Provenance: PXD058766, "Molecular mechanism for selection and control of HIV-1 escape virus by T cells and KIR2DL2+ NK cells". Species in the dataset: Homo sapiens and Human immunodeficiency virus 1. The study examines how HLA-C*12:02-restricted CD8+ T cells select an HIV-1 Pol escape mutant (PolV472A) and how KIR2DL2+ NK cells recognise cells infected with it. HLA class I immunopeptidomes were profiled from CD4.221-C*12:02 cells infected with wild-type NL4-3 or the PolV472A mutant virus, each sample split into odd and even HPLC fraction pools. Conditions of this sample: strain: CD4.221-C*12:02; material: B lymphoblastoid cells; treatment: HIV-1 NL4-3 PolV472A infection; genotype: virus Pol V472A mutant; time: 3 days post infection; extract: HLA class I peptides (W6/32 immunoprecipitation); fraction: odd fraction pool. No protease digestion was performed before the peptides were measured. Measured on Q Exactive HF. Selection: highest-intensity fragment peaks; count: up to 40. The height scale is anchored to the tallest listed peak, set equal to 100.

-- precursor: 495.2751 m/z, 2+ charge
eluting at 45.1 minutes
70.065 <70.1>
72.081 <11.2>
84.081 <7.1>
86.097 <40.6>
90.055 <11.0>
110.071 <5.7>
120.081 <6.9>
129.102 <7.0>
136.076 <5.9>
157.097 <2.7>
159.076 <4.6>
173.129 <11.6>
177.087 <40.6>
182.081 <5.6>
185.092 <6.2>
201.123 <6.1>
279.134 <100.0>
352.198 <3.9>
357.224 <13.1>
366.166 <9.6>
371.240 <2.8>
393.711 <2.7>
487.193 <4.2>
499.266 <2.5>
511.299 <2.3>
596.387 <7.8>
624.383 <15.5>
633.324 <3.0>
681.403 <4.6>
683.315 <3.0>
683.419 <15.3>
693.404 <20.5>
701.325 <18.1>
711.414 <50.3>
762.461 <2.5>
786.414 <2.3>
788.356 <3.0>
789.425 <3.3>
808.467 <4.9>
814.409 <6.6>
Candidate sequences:
1. SIRPGLSPY (confidence 0.99)
Elemental formula: C45H72N12O13; Monoisotopic mass: 988.5342 Da; Intensity explained: 72%; Backbone bonds with an ion: 6 of 8; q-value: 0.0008; Source protein: Neutral alpha-glucosidase AB (GANAB, Q14697); Location: 52-60; Neutral mass: 988.536 Da; Order not fixed by the main ion series: S1-I2, P4-G5
Labelled peaks: 182.081 y1; 279.134 y2; 366.166 y3; 633.324 y6; 789.425 y7; 201.123 b2; 357.224 b3; 511.299 b5; 624.383 b6; 711.414 b7; 808.467 b8; 693.404 b7-H2O; 173.129 a2; 596.387 a6; 683.419 a7; 157.097 internal-SP-CO; 185.092 internal-SP; 70.065 Imm-P; 86.097 Imm-L/I; 136.076 Imm-Y